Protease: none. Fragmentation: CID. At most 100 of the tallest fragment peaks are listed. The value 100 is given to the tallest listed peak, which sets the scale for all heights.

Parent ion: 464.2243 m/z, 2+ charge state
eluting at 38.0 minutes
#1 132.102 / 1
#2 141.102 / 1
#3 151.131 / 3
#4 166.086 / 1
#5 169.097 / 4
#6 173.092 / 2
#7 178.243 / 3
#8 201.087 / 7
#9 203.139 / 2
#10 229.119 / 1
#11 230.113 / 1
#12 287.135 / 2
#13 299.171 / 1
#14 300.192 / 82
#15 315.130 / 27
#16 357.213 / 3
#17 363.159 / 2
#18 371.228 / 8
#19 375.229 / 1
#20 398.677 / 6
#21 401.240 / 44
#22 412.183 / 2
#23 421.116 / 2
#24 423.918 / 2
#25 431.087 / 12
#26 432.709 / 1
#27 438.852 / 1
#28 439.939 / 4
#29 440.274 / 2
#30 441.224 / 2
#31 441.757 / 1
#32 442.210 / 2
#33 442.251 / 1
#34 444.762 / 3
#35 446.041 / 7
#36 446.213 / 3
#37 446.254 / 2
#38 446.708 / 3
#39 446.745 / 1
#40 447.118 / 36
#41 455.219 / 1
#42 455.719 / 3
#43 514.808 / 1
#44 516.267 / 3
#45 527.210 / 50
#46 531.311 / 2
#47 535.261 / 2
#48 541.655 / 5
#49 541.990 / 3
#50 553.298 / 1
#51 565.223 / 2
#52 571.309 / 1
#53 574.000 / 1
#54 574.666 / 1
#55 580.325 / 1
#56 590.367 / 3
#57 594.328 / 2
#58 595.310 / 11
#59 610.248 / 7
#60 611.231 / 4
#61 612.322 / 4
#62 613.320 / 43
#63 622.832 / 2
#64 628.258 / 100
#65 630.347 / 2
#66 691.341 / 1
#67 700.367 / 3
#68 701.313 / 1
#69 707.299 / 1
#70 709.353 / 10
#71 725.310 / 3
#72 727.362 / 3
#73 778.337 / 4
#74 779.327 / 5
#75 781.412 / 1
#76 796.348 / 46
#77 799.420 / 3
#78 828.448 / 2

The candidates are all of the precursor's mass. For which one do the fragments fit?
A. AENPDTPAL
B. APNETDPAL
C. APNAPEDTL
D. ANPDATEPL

Answer: A (AENPDTPAL). b and y ions matched in the spectrum: 14 for A, 9 for B, 3 for C and 2 for D.

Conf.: 99%
Fragment annotation:
b6 628.258
y3 300.192
b5 527.210
b8 796.348
y4 401.240
y6 613.320
b3 315.130
y6-H2O 595.310
y7-H2O 709.353
b6-H2O 610.248
b2 201.087
b8-NH3 779.327
b6-NH3 611.231
b8-H2O 778.337
internal-PA 169.097
b7 725.310
y5 516.267
y7 727.362
a2 173.092
y2 203.139
b4 412.183
a3 287.135
p-H2O^2 455.219
y1 132.102
b7-H2O 707.299
internal-PA-CO 141.102